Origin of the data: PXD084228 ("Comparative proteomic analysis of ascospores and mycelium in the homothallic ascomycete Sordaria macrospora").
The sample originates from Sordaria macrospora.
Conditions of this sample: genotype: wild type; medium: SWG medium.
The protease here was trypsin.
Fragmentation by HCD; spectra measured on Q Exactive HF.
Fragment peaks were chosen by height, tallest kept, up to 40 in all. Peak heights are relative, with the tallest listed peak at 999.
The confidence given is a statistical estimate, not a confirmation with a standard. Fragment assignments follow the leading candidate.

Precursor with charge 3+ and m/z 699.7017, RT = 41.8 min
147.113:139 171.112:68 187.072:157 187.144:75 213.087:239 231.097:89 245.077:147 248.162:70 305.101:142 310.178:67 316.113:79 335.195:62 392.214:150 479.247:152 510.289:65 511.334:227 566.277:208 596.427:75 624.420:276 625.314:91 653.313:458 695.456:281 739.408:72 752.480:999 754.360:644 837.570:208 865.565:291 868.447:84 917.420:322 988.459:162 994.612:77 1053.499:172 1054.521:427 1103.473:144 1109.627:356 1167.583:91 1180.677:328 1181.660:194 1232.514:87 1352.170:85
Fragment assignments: y1 = 147.113, internal-GI = 171.112, internal-DA = 187.072, internal-ED = 245.077, y2 = 248.162, internal-EDA = 316.113, y3 = 335.195, y4 = 392.214, y5 = 479.247, b4 = 511.334, y6 = 566.277, a5 = 596.427, b5 = 624.420, y7 = 653.313, b6 = 695.456, b7 = 752.480, y8 = 754.360, a8 = 837.570, b8 = 865.565, y9 = 917.420, y10 = 988.459, b9 = 994.612, y11 = 1103.473, b10 = 1109.627, b11 = 1180.677, y12 = 1232.514
Rank 1: RLLQLAGIEDAYTSSSGSTK (high, 99%)
Mods: none | Intensity explained: 77% | Backbone bonds with an ion: 16 of 19 | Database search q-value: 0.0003 | Protein match: Small ribosomal subunit protein uS5 (SMACR_07419, A0A8S8ZMB3) | Organism: Sordaria macrospora | Residues whose order the peaks leave open: R1-Q4